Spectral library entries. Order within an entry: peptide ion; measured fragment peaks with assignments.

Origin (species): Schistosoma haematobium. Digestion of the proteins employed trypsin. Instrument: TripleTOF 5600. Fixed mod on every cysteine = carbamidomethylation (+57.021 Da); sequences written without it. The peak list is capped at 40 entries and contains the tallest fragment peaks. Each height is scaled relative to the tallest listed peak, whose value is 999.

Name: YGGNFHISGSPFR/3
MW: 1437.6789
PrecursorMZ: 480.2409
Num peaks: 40
86.094 57
91.052 80
110.070 176
119.048 102
120.080 58 immonium F
136.075 999 immonium Y
147.044 117
175.118 128 y1
193.097 90 a2
217.135 61
221.093 123 b2
223.156 100 int. HI-CO
229.093 90 int. GGN
237.123 76
251.152 55 int. HI
285.137 78 int. FH
305.166 53 y2-NH3
348.169 52
371.245 76
402.220 149 y3-NH3
419.247 108 y3
442.285 69
468.208 69
485.234 148
513.230 147
563.303 177 y5
598.323 64
626.315 105
650.338 878 y6
676.296 67 b6
696.394 63
763.426 581 y7
900.482 113 y8
900.487 159
900.508 112
1218.620 241 y11
1258.626 59 y12-NH3
1275.648 935 y12
1421.673 51
1438.706 565 precursor
Posterior probability: 0.99

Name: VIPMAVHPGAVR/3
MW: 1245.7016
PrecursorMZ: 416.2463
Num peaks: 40
86.095 320 immonium L/I
110.073 226 immonium H
129.101 75
153.100 170
185.166 514 a2
201.108 189 int. PM-CO
213.161 189 b2
216.122 94
226.119 189 int. PGA
229.102 189 int. PM
255.145 75
295.129 76
297.191 76
300.139 382 int. PMA
308.172 113 int. AVH
345.223 95 y3
345.531 415 y10³⁺
345.896 81
371.212 132
399.207 137 int. PMAV
400.225 94
402.251 307 y4
482.278 226 y5-NH3
499.302 208 y5
499.307 999
499.330 226
508.273 94
518.304 137
536.288 94
537.279 75
632.375 57
636.364 434 y6
636.383 189
735.433 132 y7
806.485 201 y8
806.498 237
831.466 194
937.521 151 y9
937.538 38
1034.572 942 y10
Posterior probability: 0.99

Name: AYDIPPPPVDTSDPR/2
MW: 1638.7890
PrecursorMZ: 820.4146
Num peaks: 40
86.094 26 immonium L/I
126.052 36
136.072 71
175.118 86 y1
195.113 28 int. PP
197.125 19 int. PV
201.119 43
207.110 141 a2
207.124 26
235.107 100 b2
235.142 26
254.164 19 y2-H2O
255.148 32 y2-NH3
263.139 19
272.171 999 y2
274.174 21
279.097 86 int. YD
312.157 24 int. PVD
350.137 347 b3
409.215 34 int. PPVD
435.226 38 a4
447.194 64
463.223 28 b4
544.248 19
589.312 26 y11²⁺
603.322 21 int. PPPPVD
615.272 30 int. PVDTSD
712.325 138
712.364 28
809.389 67
906.437 307
907.456 56
908.442 37
983.485 30 y9
984.514 23
1080.540 30 y10
1081.566 28
1177.583 79 y11
1177.620 165
1177.659 47
Posterior probability: 0.99